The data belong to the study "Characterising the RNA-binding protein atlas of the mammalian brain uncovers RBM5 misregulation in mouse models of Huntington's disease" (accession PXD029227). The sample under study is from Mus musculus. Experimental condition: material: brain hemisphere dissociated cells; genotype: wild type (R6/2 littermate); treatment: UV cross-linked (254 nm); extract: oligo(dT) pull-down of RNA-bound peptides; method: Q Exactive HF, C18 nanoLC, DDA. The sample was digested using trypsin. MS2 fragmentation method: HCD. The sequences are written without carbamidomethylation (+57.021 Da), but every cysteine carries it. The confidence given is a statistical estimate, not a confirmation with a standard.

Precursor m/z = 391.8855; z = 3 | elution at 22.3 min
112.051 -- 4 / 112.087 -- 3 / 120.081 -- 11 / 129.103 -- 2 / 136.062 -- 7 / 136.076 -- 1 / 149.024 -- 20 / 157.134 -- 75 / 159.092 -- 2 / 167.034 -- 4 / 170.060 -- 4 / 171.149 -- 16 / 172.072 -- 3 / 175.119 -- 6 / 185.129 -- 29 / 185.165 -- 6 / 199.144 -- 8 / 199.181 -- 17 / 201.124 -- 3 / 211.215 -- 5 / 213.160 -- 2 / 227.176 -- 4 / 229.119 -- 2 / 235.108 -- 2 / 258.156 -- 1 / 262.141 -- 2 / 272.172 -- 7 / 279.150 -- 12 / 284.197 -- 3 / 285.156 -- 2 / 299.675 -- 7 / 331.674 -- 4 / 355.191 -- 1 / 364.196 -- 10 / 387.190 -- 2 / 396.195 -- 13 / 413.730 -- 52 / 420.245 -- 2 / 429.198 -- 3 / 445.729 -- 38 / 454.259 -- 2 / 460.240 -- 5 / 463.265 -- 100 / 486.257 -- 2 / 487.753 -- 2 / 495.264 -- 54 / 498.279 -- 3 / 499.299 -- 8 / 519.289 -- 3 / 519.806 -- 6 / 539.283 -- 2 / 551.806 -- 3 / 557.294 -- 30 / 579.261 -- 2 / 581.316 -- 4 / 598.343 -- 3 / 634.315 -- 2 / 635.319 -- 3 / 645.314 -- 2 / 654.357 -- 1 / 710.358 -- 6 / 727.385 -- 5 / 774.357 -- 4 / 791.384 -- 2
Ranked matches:
1. ALVVEM(ox)SRPR	high, 99%
Theoretical neutral mass: 1172.6336 Da | Share of listed intensity explained: 67% | Bonds covered: 8 of 9 | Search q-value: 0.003 | Precursor neutral mass: 1172.635 Da | Order not shown by the fragments: S7-R8
Labelled peaks: R-NH3 immonium = 112.09, a2 = 157.13, y1 = 175.12, b2 = 185.13, y4²⁺ = 258.16, y2 = 272.17, b3 = 284.20, y5-CH4SO²⁺ = 299.68, y5²⁺ = 331.67, y6-CH4SO²⁺ = 364.20, y6-H2O²⁺ = 387.19, y6²⁺ = 396.20, y7-CH4SO²⁺ = 413.73, y7²⁺ = 445.73, y8-CH4SO²⁺ = 463.27, y8-H2O²⁺ = 486.26, y8²⁺ = 495.26, y4-NH3 = 498.28, y9-CH4SO²⁺ = 519.81, y9²⁺ = 551.81, y5-CH4SO = 598.34, y5-NH3 = 645.31, y6-CH4SO = 727.39, y6-NH3 = 774.36, y6 = 791.38